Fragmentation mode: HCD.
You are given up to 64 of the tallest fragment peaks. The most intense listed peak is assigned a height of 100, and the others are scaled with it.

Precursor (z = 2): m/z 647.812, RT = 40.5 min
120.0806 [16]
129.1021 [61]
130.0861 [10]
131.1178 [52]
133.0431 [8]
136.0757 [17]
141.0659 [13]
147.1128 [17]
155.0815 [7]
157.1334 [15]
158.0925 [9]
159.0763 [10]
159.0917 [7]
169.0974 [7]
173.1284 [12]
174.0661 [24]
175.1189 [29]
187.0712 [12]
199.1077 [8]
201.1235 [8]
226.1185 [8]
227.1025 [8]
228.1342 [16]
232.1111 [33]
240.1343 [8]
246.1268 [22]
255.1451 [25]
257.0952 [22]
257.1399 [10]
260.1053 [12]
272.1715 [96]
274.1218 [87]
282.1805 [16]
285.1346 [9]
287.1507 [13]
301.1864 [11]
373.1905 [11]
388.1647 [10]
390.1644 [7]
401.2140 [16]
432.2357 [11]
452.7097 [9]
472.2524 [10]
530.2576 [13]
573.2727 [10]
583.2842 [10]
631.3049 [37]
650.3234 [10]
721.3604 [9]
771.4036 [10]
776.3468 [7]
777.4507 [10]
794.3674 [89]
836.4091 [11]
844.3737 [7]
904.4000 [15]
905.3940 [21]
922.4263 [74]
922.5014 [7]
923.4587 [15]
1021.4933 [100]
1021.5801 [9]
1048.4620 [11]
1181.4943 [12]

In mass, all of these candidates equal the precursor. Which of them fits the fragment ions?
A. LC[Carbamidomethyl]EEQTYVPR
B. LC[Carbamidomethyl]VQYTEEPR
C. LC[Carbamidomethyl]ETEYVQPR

LC[Carbamidomethyl]VQYTEEPR (B). Count of matched b and y ions: 4 for A, 10 for B and 4 for C.

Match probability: 99%
Assigned peaks:
  133.0431 imm(C(cam))
  136.0757 imm(Y)
  158.0925 y1-NH3
  175.1189 y1
  199.1077 internal-EP-CO
  227.1025 internal-EP
  228.1342 internal-VQ
  232.1111 internal-C[Carbamidomethyl]V-CO
  246.1268 a2
  255.1451 y2-NH3
  260.1053 internal-C[Carbamidomethyl]V
  272.1715 y2
  274.1218 b2
  373.1905 b3
  388.1647 internal-C[Carbamidomethyl]VQ
  401.2140 y3
  452.7097 y7-H2O^2+
  530.2576 y4
  631.3049 y5
  794.3674 y6
  905.3940 y7-NH3
  922.4263 y7
  1021.4933 y8